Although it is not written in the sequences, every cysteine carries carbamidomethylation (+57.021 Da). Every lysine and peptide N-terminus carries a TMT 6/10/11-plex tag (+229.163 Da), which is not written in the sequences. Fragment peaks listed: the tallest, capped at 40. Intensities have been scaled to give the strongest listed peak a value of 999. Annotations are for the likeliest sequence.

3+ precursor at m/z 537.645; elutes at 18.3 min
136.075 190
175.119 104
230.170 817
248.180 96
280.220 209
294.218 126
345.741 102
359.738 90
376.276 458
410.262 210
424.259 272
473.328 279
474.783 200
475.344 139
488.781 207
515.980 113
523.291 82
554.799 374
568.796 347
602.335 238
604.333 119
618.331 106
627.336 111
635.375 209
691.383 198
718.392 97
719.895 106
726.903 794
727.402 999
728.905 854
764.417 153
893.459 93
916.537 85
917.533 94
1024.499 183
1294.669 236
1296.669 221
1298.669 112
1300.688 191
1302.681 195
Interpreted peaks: [(376.276, "y1 +K"), (475.344, "y2 +V"), (635.375, "y3 +C"), (764.417, "y4 +E"), (893.459, "y5 +E"), (1024.499, "y6 +M"), (294.218, "b1++ +K"), (359.738, "b2++ +M"), (424.259, "b3++ +E"), (488.781, "b4++ +E"), (568.796, "b5++ +C"), (618.331, "b6++ +V"), (230.170, "tag ion")]
Proposed peptides: {"KMEECVK": "99%"}
Molecular formula: C61[13C]12H126N13[15N]3O19S2
Theoretical neutral mass: 1609.9140 Da
Intensity explained: 33%
Bonds covered: 6 of 6
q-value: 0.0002

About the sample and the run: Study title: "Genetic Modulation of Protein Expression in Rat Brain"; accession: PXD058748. Derived from Rattus norvegicus. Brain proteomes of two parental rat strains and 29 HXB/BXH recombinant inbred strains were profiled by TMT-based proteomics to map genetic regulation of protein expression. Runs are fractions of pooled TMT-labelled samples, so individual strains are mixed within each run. Conditions of this sample: material: whole brain. The proteins were cleaved with trypsin. MS/MS on Orbitrap Fusion, fragmentation by HCD.